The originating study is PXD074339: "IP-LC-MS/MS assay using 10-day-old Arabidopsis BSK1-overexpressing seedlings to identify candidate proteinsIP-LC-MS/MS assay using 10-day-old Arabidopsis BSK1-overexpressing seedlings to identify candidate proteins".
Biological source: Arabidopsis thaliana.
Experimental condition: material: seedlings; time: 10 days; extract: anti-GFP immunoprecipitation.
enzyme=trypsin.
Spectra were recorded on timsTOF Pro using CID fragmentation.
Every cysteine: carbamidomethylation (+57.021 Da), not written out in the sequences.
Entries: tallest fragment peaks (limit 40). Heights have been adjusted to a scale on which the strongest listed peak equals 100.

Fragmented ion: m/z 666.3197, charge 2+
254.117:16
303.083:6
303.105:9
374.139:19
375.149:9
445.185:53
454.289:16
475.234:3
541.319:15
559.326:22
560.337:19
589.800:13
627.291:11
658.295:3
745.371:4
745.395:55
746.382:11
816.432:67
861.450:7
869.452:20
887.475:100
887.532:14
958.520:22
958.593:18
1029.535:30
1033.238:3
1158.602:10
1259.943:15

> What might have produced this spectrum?
(ac)-MEAAAAADSSIPR
Chance of being right: 99%

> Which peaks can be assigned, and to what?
{"559.326": "y5", "745.395": "y7", "816.432": "y8", "887.475": "y9", "958.520": "y10", "1029.535": "y11", "1158.602": "y12", "303.105": "b2", "374.139": "b3", "445.185": "b4", "658.295": "b7", "454.289": "y4-H2O", "541.319": "y5-H2O", "869.452": "y9-H2O"}

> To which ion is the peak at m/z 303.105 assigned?
The identity of the m/z 303.105 peak is b2: the first 2 residues (ME), charge 1+.

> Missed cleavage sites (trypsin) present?
Zero missed sites.

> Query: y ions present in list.
y5, y7, y8, y9, y10, y11 and y12.

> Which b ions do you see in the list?
b2, b3, b4 and b7.